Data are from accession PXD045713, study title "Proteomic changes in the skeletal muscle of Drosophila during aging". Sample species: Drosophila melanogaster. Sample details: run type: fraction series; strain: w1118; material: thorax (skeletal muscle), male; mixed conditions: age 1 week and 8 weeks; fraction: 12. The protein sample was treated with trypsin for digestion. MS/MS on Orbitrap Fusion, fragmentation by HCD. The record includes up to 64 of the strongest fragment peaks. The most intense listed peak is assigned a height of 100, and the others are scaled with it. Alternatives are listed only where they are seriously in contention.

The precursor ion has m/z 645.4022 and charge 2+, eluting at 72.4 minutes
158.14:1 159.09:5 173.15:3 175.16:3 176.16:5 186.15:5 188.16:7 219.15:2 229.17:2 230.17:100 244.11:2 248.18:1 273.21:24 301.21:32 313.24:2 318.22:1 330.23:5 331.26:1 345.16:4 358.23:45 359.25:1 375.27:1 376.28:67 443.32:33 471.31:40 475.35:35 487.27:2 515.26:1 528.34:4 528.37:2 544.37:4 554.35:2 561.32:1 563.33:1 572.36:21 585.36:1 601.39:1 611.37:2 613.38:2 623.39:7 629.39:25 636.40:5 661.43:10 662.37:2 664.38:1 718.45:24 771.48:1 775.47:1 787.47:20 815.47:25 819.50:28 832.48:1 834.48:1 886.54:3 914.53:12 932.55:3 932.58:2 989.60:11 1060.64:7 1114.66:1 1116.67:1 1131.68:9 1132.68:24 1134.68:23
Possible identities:
1) [+229.1629]-AGITGWVK[+229.1629], probability 99%
Elemental formula: C55[13C]8H102N12[15N]2O14
Calculated mass: 1288.7909 Da
Share of listed intensity explained: 82%
Annotation: 159.09 [W immonium] | 230.17 [intact tag] | 244.11 [internal GW] | 273.21 [a1+] | 301.21 [b1+] | 330.23 [a2+] | 345.16 [internal TGW] | 358.23 [b2+] | 359.25 [y1-NH3+] | 376.28 [y1+] | 443.32 [a3+] | 471.31 [b3+] | 475.35 [y2+] | 544.37 [a4+] | 554.35 [b4-H2O+] | 572.36 [b4+] | 601.39 [a5+] | 611.37 [b5-H2O+] | 629.39 [b5+] | 636.40 [parent-H2O++] | 661.43 [y3+] | 718.45 [y4+] | 787.47 [a6+] | 815.47 [b6+] | 819.50 [y5+] | 886.54 [a7+] | 914.53 [b7+] | 932.58 [y6+] | 989.60 [y7+]